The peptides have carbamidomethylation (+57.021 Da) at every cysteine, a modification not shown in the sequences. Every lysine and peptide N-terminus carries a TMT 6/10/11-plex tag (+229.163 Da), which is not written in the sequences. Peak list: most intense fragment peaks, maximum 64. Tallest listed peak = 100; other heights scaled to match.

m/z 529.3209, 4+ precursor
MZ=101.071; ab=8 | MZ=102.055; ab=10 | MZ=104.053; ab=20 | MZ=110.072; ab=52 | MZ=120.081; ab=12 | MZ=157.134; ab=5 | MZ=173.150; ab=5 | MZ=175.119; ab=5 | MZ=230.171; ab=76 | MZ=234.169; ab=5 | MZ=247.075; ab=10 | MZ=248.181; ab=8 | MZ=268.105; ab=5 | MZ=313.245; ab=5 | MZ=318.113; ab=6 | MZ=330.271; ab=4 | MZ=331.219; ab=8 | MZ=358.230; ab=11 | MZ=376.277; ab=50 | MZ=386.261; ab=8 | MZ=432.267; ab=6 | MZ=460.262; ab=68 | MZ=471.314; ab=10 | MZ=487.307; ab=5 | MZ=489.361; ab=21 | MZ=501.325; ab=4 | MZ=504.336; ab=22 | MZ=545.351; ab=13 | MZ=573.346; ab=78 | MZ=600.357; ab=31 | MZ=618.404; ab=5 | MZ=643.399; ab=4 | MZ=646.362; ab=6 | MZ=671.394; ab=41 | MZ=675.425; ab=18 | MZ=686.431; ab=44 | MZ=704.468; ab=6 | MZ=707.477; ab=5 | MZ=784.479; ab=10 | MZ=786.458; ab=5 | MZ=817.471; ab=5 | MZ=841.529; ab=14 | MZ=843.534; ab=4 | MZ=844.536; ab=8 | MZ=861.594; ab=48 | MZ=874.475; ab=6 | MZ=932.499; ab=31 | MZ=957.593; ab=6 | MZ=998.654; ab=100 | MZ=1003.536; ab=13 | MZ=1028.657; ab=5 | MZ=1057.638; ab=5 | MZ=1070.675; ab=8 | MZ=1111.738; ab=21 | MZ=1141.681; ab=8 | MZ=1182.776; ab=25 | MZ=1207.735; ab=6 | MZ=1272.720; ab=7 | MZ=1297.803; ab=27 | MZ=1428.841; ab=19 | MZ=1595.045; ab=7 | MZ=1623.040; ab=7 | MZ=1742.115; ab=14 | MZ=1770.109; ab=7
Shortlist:
- TELIMDAIHKQK - firm
Modified residues: only the fixed ones; Precursor mass error: +0.3 ppm; Share of listed intensity explained: 69%; Source protein: Proline-serine-threonine phosphatase-interacting protein 2 (PSTPIP2, Q9H939); Precursor neutral mass: 2113.254 Da
Fragment ions:
| m/z | ion |
|---|---|
| 998.654 | y4 |
| 573.346 | b3 |
| 230.171 | whole tag |
| 460.262 | b2 |
| 110.072 | imm H |
| 376.277 | y1 |
| 861.594 | y3 |
| 686.431 | b4 |
| 932.499 | b6 |
| 1297.803 | y7 |
| 1182.776 | y6 |
| 504.336 | y2 |
| 1111.738 | y5 |
| 104.053 | imm M |
| 1428.841 | y8 |
| 545.351 | a3 |
| 1003.536 | b7 |
| 102.055 | imm E |
| 247.075 | internal-MD |
| 101.071 | imm Q |
| 331.219 | b1 |
| 318.113 | internal-MDA |
| 432.267 | a2 |
| 1057.638 | precursor++ |
| 487.307 | y2-NH3 |
| 817.471 | b5 |

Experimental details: The material is from Homo sapiens. Sample conditions: strain: iPSC line with NKX2-1 GFP and SFTPC tdTomato reporters; material: iPSC-derived alveolar epithelial type 2 cells; genotype: doxycycline-inducible KRAS G12D in AAVS1; extract: whole proteome; tmt mix: doxycycline vs vehicle. The digesting enzyme was trypsin. Instrument | Q Exactive HF-X. Fragments with a clear isotope pattern were recalculated as singly charged ions.